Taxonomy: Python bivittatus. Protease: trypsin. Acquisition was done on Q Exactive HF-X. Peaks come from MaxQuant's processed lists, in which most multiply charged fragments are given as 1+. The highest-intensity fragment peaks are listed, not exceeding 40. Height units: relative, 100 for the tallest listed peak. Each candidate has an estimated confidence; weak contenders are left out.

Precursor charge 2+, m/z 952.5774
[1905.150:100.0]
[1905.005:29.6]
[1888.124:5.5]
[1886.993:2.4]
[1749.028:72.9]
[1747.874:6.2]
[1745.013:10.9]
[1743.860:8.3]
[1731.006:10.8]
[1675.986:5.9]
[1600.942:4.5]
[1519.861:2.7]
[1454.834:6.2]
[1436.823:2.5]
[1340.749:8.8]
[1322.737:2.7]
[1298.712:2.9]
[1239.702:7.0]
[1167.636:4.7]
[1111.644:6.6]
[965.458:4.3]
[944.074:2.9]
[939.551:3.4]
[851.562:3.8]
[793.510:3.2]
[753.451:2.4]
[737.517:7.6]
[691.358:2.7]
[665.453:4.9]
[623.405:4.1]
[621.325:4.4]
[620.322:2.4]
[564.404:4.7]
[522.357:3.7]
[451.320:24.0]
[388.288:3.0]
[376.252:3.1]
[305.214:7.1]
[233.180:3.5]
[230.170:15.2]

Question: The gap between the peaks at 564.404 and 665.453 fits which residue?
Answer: It works out to 101.049, which fits threonine (T) (residue mass 101.048).

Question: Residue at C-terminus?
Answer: Lysine, written K.

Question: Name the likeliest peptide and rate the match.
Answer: [+304.2071]-K[+304.2071]NMEQTIK[+304.2071]
Match confidence: very high, 99%

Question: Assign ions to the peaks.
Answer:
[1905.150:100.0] unassigned
[1905.005:29.6] unassigned
[1888.124:5.5] unassigned
[1886.993:2.4] unassigned
[1749.028:72.9] unassigned
[1747.874:6.2] unassigned
[1745.013:10.9] unassigned
[1743.860:8.3] unassigned
[1731.006:10.8] unassigned
[1675.986:5.9] unassigned
[1600.942:4.5] unassigned
[1519.861:2.7] unassigned
[1454.834:6.2] unassigned
[1436.823:2.5] unassigned
[1340.749:8.8] b6
[1322.737:2.7] b6-H2O
[1298.712:2.9] unassigned
[1239.702:7.0] b5
[1167.636:4.7] y7
[1111.644:6.6] b4
[965.458:4.3] unassigned
[944.074:2.9] unassigned
[939.551:3.4] unassigned
[851.562:3.8] b2
[793.510:3.2] y4
[753.451:2.4] unassigned
[737.517:7.6] b1
[691.358:2.7] unassigned
[665.453:4.9] y3
[623.405:4.1] unassigned
[621.325:4.4] unassigned
[620.322:2.4] unassigned
[564.404:4.7] y2
[522.357:3.7] unassigned
[451.320:24.0] y1
[388.288:3.0] unassigned
[376.252:3.1] unassigned
[305.214:7.1] cleaved tag
[233.180:3.5] unassigned
[230.170:15.2] unassigned

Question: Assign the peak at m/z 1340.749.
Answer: m/z 1340.749 corresponds to b6, i.e. the first 6 residues (KNMEQT), charge 1+.